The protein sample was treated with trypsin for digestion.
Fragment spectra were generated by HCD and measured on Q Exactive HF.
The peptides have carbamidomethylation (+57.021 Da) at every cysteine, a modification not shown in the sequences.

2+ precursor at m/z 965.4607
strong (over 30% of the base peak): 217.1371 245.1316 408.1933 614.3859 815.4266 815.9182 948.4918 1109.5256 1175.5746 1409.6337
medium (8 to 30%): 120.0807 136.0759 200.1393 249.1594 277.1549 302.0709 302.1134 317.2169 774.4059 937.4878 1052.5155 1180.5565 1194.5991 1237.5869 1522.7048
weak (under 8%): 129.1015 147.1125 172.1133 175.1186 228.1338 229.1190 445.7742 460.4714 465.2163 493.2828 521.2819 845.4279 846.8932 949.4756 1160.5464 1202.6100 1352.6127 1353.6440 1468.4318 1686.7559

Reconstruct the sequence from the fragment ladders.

Charge 2+ and m/z 965.4607 put the neutral mass of the precursor at 1928.907 Da.

y series from the C-terminal end, starting value H2O + H+ (19.018):
y1 147.1125: +128.0947 = K
y3 317.2169: +170.1044 = a gap consistent with A + V, or G + L/I
y ion 614.3859: +297.1690 = a gap, not read here
y ion 774.4059: +160.0200 = C(+57.02)
y ion 937.4878: +163.0819 = Y
y ion 1052.5155: +115.0277 = D
y ion 1109.5256: +57.0101 = G
y ion 1180.5565: +71.0309 = A
y ion 1237.5869: +57.0304 = G
y ion 1352.6127: +115.0258 = D
y ion 1409.6337: +57.0210 = G
y ion 1522.7048: +113.0711 = L/I
Delta mass, final y ion to intact peptide (MH+): 407.21 = a gap, not read here

b ladder (N-terminus first), start = proton (1.007):
b2 245.1316: +244.1243 = a gap consistent with F + P, or L/I + M
b3 408.1933: +163.0617 = Y
b4 521.2819: +113.0886 = L/I

Sequence with mass gaps: <244.1243>YLGDGAGDYC<297.1690><170.1044>K. Mass does not tell L from I, so L stands for either.

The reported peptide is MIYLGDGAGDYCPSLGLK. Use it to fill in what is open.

The gap of 244.1243 is MI, calculated 244.125.
The gap of 297.1690 is PSL, calculated 297.169.
The gap of 170.1044 is GL, calculated 170.106.
The whole peptide comes to 1928.901 Da, against 1928.907 measured.

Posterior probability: 99%
Labelled peaks:
129.10 → y1-H2O
136.08 → immonium Y
147.11 → y1
217.14 → a2
245.13 → b2
249.16 → int IY-CO
277.15 → int IY
317.22 → y3
408.19 → b3
493.28 → a4
521.28 → b4
614.39 → y6
774.41 → y7
937.49 → y8
1052.52 → y9
1109.53 → y10
1180.56 → y11
1237.59 → y12
1352.61 → y13
1409.63 → y14
1522.70 → y15